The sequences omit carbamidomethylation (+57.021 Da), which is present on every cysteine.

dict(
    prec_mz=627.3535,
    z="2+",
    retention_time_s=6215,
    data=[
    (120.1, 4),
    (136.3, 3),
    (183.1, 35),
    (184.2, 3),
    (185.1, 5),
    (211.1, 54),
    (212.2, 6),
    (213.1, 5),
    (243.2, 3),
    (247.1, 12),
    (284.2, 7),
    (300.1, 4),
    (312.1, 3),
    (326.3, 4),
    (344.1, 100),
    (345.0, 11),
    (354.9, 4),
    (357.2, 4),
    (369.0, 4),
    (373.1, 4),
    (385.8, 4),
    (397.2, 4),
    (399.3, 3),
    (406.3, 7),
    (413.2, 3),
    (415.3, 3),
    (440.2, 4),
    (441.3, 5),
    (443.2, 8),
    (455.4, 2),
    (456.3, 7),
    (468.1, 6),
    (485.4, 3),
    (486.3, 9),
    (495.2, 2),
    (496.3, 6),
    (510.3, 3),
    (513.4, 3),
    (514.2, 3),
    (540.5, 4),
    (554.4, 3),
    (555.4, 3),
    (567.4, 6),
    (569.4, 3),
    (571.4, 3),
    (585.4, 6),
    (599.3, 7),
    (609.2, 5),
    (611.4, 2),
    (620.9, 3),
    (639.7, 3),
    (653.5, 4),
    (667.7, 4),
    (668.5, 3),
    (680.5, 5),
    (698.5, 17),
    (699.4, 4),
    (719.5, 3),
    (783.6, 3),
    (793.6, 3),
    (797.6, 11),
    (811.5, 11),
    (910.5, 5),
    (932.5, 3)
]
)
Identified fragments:
344.1 y3
698.5 b7
247.1 y2
811.5 b8
486.3 b5
443.2 y4
599.3 b6
468.1 b5-18
910.5 b9
397.2 b4-18
300.1 b3
699.4 b7 M+1
415.3 b4
243.2 b2
Rank 1: LEGDAIVLVPLD, probability 99%
Modified residues: none | Elemental formula: C57H96N12O19 | Theoretical neutral mass: 1252.6915 Da | Mass error: +0.8 ppm | Explained intensity: 40% | Bond coverage: 9 of 11 | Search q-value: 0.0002 | Protein: Probable septum site-determining protein MinC (minC, A0A1S1P2R4) | Residues: 232-243 | Protein's organism: Methylorubrum extorquens | Residues the ladder does not order: L1-E2, L11-D12

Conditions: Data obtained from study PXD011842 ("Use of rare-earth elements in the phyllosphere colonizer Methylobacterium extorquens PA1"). The sample derives from Methylorubrum extorquens PA1. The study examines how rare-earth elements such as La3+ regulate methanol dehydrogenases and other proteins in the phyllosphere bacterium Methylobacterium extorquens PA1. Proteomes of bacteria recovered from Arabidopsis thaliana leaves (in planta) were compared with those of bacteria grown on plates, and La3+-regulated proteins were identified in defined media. Recorded for this sample: strain: PA1; material: bacterial cells. The digesting enzyme was trypsin. Fragment spectra were generated by HCD and measured on Orbitrap Fusion. Fragment tolerance: 0.5 m/z.